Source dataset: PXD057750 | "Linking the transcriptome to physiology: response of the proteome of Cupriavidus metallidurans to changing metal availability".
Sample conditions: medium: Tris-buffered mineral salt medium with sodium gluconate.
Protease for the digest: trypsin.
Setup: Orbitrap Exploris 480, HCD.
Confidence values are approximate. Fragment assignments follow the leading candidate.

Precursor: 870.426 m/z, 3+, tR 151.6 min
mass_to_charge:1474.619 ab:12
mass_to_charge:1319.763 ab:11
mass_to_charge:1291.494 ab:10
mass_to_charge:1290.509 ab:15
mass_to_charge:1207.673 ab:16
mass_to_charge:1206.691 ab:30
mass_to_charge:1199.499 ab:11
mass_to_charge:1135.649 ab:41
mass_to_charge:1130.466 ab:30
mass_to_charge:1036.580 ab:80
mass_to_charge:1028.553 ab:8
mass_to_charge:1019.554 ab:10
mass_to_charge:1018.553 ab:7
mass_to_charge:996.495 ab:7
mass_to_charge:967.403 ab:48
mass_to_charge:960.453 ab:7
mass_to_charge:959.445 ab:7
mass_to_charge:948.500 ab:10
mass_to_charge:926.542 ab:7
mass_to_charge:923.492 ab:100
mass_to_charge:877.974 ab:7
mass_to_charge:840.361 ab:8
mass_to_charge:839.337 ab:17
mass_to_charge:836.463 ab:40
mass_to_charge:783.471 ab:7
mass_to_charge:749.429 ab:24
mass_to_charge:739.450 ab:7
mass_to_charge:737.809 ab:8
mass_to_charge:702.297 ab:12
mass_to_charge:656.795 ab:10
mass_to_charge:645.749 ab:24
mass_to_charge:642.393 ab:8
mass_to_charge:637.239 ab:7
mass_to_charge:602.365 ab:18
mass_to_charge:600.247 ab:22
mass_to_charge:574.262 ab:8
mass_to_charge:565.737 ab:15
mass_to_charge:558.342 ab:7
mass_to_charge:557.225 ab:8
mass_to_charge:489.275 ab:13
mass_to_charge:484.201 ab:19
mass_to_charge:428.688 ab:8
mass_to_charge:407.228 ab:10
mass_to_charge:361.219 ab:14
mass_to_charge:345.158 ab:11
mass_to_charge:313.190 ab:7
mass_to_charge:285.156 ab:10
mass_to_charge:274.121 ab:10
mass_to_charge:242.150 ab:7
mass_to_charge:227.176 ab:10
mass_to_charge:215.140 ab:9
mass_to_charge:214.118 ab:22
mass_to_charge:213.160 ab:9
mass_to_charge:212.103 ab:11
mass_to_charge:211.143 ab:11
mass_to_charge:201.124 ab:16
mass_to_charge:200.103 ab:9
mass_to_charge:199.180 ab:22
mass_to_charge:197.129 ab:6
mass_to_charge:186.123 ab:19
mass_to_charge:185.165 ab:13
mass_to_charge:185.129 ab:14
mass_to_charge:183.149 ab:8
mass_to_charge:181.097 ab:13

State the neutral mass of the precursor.
Neutral mass = 3 × (m/z − 1.00728) = 2608.256 Da.

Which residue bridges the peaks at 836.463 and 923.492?
A gap of 87.029 fits serine (S), residue mass 87.032.

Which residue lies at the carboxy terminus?
R, that is, arginine.

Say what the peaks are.
361.219: y3+ +SVR
489.275: y4+ +Q
602.365: y5+ +L
749.429: y6+ +F
836.463: y7+ +S
923.492: y8+ +S
1036.580: y9+ +L
1135.649: y10+ +V
1206.691: y11+ +A
1319.763: y12+ +L
200.103: b3+ +AAG
839.337: b9+
967.403: b10+ +Q
484.201: b10++
1130.466: b11+ +Y
565.737: b11++
1290.509: b12+ +C[Carbamidomethyl]
645.749: b12++
702.297: b13++ +L
1474.619: b14+ +A
737.809: b14++
1018.553: y9-H2O+
1019.554: y9-NH3+
557.225: b11-NH3++
637.239: b12-NH3++
185.129: internal LA
185.165: internal VL-CO
201.124: internal LS
213.160: internal VL
242.150: internal LQ
274.121: internal C[Carbamidomethyl]L
345.158: internal C[Carbamidomethyl]LA

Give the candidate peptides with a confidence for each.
{"AAGAMHDNAQYC[Carbamidomethyl]LAVLSSFLQSVR": 0.99}

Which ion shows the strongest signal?
m/z: 923.492 | Ion: y8+ | Description: the last 8 residues (SSFLQSVR), charge 1+

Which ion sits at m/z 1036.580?
m/z 1036.580 is identified as y9+, representing the last 9 residues (LSSFLQSVR), charge 1+.

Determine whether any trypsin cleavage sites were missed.
No missed sites.

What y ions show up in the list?
y3, y4, y5, y6, y7, y8, y9, y10, y11 and y12.